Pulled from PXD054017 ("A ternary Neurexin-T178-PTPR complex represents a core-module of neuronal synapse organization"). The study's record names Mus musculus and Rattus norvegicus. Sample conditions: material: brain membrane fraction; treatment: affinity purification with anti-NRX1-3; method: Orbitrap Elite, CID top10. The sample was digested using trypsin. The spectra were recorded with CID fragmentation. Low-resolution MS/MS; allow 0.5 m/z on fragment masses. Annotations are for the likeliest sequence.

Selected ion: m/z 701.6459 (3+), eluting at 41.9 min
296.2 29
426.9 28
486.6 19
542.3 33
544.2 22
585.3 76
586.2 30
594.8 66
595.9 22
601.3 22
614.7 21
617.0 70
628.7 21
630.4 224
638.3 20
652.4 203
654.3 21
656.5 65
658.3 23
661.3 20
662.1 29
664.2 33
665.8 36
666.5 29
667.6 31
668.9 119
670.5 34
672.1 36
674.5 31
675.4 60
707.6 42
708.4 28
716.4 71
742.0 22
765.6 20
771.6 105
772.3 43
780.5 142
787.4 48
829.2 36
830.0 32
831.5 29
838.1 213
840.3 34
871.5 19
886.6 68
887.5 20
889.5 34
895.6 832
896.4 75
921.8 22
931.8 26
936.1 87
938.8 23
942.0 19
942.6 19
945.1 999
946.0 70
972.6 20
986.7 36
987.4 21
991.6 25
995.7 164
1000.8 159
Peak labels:
- 296.2: b3-H2O
- 544.2: b5
- 585.3: y5
- 586.2: y5 M+1
- 630.4: y17^3+
- 652.4: y12^2+
- 654.3: b6-H2O
- 656.5: y6
- 771.6: y14-H2O^2+
- 780.5: y14^2+
- 787.4: y7
- 838.1: y15^2+
- 871.5: b8
- 895.6: y16^2+
- 936.1: y17-H2O^2+
- 945.1: y17^2+
- 972.6: y9
- 995.7: y18^2+
Ranked matches: {"LTVDDQQAMT(+27.99)GQMAGDHTR": "fairly confident"}
Modifications: formylation on T10
Molecular formula: C83H135N27O33S2
Precursor mass error: +0.1 ppm
Matched intensity: 65%
Bonds covered: 11 of 18
Neutral mass: 2101.916 Da
Order not shown by the fragments: M9-T10, G11-Q12, G15-R19